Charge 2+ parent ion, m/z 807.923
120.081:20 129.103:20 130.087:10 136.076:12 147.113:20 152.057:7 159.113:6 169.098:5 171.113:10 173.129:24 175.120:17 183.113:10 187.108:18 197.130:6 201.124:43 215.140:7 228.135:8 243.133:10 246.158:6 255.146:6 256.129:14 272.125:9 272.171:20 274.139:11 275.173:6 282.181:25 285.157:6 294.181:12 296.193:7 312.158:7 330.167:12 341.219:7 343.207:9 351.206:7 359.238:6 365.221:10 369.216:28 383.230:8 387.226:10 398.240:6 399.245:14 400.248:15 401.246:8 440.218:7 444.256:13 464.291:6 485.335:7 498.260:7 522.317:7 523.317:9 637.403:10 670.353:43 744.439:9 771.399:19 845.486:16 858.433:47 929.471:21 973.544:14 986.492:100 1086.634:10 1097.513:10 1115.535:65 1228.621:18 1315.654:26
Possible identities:
* LSVSLEGASTPETAPR, probability 99%
Mods: none
Molecular formula: C68H115N19O26
Bonds covered: 13 of 15
Species: Caenorhabditis elegans
Measured neutral mass: 1613.831 Da
Order taken from the database: L1-S2, P11-E12
Fragment matches: 175.120 y1 +R, 272.171 y2 +P, 343.207 y3 +A, 444.256 y4 +T, 670.353 y6 +PE, 771.399 y7 +T, 858.433 y8 +S, 929.471 y9 +A, 986.492 y10 +G, 1115.535 y11 +E, 1228.621 y12 +L, 1315.654 y13 +S, 201.124 b2 +LS, 387.226 b4 +VS, 255.146 y2-NH3, 1097.513 y11-H2O, 183.113 b2-H2O, 282.181 b3-H2O, 369.216 b4-H2O, 173.129 a2, 159.113 int. SV-CO, 169.098 int. AP, 187.108 int. SV, 215.140 int. LE-CO, 243.133 int. LE, 256.129 int. SVS-H2O, 274.139 int. SVS, 312.158 int. SLE-H2O, 330.167 int. SLE

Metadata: The study covers Caenorhabditis elegans and Homo sapiens. Digestion was done with trypsin. For these measurements the instrument was Q Exactive HF and fragmentation was done by HCD.